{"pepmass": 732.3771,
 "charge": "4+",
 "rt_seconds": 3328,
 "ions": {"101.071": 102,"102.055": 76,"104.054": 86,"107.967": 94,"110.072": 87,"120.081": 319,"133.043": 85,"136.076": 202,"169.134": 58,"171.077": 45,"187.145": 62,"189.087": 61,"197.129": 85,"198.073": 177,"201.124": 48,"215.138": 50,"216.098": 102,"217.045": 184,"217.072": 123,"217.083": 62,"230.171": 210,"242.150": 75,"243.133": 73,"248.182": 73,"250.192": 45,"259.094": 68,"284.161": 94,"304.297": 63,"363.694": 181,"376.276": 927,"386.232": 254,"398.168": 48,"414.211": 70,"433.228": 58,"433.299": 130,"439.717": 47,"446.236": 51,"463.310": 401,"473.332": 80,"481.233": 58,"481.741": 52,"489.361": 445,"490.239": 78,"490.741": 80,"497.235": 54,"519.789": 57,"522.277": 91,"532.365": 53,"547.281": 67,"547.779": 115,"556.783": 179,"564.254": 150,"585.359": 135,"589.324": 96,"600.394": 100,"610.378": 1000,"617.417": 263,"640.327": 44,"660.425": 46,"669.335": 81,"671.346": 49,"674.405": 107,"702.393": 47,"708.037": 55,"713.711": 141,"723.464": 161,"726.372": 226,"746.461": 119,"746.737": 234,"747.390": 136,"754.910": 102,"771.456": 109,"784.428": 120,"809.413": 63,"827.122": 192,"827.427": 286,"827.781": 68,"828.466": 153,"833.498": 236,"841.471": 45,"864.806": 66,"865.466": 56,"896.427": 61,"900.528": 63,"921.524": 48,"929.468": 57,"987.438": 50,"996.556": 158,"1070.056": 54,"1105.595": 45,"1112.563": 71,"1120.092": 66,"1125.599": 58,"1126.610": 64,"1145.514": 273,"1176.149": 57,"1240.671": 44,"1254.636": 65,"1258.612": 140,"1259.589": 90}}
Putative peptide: [TMT6plex]-YEFGTC[Carbamidomethyl]TGILTSLEEYSEQLK[TMT6plex] [confident]
Calculated monoisotopic mass: 2925.4723 Da; Mass error: +2.4 ppm; Explained intensity: 37%; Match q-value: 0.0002; From protein: D-glutamate cyclase, mitochondrial (Dglucy, D4A9W3); Organism: Rattus norvegicus; Observed mass: 2925.479 Da
Interpreted peaks:
imm. Q: 101.071
imm. E: 102.055
imm. F: 120.081
imm. C(cam): 133.043
imm. Y: 136.076
cleaved tag: 230.171
y1: 376.276
y2: 489.361
b2: 522.277
y3-NH3: 600.394
y3: 617.417
b3: 669.335
b4: 726.372
y4: 746.461
b5-H2O: 809.413
b5: 827.427
y5: 833.498
b6: 987.438
y6: 996.556
y7: 1125.599
y7 13C: 1126.610
b8: 1145.514
y8: 1254.636
b9: 1258.612

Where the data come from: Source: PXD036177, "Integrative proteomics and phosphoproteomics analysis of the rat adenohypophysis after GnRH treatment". In terms of species, the sample is from Rattus norvegicus. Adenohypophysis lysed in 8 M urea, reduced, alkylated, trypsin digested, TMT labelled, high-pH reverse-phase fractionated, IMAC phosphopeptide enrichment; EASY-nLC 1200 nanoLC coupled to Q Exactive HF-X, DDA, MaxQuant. The sample: material: adenohypophysis; multiplexed conditions: negative control and GnRH (gonadorelin) treated. The protease here was trypsin. Fragmentation technique: HCD.